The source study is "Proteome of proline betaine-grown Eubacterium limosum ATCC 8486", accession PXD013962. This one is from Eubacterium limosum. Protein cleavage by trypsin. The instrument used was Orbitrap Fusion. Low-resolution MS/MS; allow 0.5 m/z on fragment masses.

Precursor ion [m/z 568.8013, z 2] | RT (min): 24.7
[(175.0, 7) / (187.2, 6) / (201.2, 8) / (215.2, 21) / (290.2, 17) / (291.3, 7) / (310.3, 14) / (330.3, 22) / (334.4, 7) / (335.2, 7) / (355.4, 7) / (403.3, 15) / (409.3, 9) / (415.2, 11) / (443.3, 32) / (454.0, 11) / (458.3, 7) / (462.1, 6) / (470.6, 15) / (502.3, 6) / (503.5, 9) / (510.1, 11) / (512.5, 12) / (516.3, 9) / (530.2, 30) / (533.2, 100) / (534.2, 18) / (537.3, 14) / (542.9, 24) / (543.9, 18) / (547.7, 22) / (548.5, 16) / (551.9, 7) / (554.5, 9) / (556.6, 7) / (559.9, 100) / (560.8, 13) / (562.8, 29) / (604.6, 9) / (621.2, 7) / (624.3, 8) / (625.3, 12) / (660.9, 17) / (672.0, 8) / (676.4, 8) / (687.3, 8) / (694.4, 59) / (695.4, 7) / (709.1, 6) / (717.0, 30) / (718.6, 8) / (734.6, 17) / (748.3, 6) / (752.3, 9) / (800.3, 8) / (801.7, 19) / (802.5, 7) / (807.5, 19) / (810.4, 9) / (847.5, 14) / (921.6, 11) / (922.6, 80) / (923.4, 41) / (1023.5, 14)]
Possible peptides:
* ITDIQYIDR - 99%
PTMs: none
Formula: C50H81N13O17
Calculated monoisotopic mass: 1135.5873 Da
Precursor mass error: +0.6 ppm
Share of listed intensity explained: 44%
Species: Eubacterium limosum
Stretches of unproven order: Q5-Y6, D8-R9
Assignments: 187.2 a2 | 215.2 b2 | 290.2 y2 | 330.3 b3 | 403.3 y3 | 443.3 b4 | 462.1 y7++ | 512.5 y8++ | 559.9 precursor-H2O++ | 676.4 y5-H2O | 694.4 y5 | 695.4 y5 M+1 | 734.6 b6 | 807.5 y6 | 847.5 b7 | 922.6 y7 | 923.4 y7 M+1 | 1023.5 y8